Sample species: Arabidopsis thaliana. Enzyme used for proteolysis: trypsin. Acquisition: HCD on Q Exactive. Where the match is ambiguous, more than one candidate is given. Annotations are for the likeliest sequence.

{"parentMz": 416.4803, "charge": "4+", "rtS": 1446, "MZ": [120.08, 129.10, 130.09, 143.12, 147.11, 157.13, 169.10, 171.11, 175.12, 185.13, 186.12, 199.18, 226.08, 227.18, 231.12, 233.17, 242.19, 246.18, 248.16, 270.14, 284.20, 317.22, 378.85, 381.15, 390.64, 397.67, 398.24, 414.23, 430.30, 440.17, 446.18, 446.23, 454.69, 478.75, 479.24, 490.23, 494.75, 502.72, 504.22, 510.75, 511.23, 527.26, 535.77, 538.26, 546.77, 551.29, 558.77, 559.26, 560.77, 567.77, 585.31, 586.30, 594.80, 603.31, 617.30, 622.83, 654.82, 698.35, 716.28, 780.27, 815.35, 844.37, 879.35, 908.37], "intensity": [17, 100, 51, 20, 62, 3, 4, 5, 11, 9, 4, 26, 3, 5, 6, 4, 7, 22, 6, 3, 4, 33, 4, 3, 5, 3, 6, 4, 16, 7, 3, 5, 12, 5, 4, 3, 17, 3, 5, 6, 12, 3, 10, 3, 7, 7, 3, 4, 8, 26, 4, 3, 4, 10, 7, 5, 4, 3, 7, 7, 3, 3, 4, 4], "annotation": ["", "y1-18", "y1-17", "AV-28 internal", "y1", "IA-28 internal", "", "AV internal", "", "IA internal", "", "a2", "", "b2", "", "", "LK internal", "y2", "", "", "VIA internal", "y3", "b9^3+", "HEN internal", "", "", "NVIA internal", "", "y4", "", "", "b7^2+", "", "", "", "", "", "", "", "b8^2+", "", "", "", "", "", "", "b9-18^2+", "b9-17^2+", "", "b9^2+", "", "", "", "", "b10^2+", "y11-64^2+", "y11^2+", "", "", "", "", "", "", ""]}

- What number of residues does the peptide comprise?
  Number of residues: 14.

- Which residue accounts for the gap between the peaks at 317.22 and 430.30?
  Here the gap is 113.08, a match for leucine or isoleucine (L/I) with its residue mass of 113.08.

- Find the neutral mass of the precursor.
  Taking the proton mass 1.00728 off the m/z and then multiplying by 4 gives 1661.892 Da.

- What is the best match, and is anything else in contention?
  LLKHM(+15.99)DHENVIAVK
Estimated confidence: 0.99
Competing matches: n/a

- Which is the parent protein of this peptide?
  Mitogen-activated protein kinase 4 (MPK4, Q39024), residues 93 to 106 (shared; other genes: 2).

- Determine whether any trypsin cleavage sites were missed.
  The number of missed sites is 1: after K3.

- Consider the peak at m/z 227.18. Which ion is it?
  It is b2 at m/z 227.18: the first 2 residues (LL), charge 1+.

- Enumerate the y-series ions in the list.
  y1, y2, y3, y4 and y11.